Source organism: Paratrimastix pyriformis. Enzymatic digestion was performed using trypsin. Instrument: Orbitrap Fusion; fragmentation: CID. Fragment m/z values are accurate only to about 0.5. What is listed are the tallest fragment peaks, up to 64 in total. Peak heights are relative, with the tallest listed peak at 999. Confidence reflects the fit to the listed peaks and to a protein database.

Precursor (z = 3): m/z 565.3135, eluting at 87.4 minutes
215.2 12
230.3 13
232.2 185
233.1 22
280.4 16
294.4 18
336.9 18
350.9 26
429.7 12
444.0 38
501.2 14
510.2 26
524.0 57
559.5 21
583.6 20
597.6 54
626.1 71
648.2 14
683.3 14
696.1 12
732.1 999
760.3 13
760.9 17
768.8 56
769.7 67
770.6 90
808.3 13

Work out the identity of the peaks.
232.2 (y2+ +GR), 501.2 (y5+ +GPD), 648.2 (y6+ +F), 808.3 (y7+ +C(+57.02)), 350.9 (b2++ +(+229.16)-K(+229.16)I), 524.0 (b4++ +WC(+57.02)), 597.6 (b5++ +F), 626.1 (b6++ +G), 732.1 (b8++ +PD)

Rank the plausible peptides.
  (+229.16)-K(+229.16)IWC(+57.02)FGPDGR (99%)